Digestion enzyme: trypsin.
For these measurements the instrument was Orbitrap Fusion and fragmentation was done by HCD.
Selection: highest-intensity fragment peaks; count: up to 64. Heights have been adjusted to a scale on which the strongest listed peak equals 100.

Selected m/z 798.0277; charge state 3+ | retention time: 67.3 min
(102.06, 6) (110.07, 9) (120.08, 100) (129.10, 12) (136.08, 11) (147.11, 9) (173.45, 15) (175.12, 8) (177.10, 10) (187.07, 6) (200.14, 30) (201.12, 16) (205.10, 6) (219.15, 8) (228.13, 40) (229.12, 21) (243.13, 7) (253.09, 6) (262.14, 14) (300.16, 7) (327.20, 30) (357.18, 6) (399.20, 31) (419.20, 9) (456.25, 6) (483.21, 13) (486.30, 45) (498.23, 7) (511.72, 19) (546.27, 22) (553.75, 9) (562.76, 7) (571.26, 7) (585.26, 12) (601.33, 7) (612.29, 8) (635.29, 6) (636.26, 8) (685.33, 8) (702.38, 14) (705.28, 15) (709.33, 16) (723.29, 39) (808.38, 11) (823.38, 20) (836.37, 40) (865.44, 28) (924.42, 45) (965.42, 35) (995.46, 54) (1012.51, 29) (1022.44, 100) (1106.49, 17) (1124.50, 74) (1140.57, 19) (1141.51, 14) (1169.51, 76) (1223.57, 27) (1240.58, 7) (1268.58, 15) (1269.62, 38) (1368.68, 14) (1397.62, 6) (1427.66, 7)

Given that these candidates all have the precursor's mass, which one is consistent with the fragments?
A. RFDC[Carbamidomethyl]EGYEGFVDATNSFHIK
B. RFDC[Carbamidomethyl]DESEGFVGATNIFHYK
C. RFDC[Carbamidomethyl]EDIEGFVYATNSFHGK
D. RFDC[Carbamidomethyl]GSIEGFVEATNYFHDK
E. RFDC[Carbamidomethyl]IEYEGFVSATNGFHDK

Answer: D
b and y ions matched: 2 for A, 2 for B, 2 for C, 26 for D and 5 for E.

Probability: 99%
Assignments:
m/z 120.08: F immonium
m/z 1022.44: b9
m/z 1169.51: b10
m/z 1124.50: y9
m/z 995.46: y8
m/z 924.42: y7
m/z 836.37: b7
m/z 723.29: b6
m/z 965.42: b8
m/z 399.20: y3
m/z 1223.57: y10
m/z 546.27: y4
m/z 229.12: int(VE)
m/z 823.38: y6
m/z 511.72: b9²⁺
m/z 1106.49: y9-H2O
m/z 201.12: int(SI)
m/z 709.33: y5
m/z 1268.58: b11
m/z 705.28: b6-H2O
m/z 262.14: y2
m/z 1141.51: a10
m/z 483.21: b8²⁺
m/z 129.10: y1-H2O
m/z 585.26: b10²⁺
m/z 136.08: Y immonium
m/z 808.38: a7
m/z 177.10: int(GF-CO)
m/z 419.20: b3
m/z 110.07: H immonium
m/z 147.11: y1
m/z 553.75: y9-H2O²⁺
m/z 612.29: y10²⁺
m/z 636.26: b5
m/z 1427.66: y12
m/z 498.23: y8²⁺
m/z 562.76: y9²⁺
m/z 1240.58: a11
m/z 243.13: int(IE)
m/z 300.16: int(IEG)
m/z 1397.62: b12
m/z 205.10: int(GF)
m/z 253.09: int(HD)
m/z 102.06: E immonium
m/z 187.07: int(EG)
Looks chimeric with: NLVEQFYTDPLTR (2+, m/z 798.41): y1 175.12, b2 228.13, b3 327.20, b4 456.25, y4 486.30, y5 601.33, y6 702.38, y7 865.44, y8 1012.51, y9 1140.57, y10 1269.62, y11 1368.68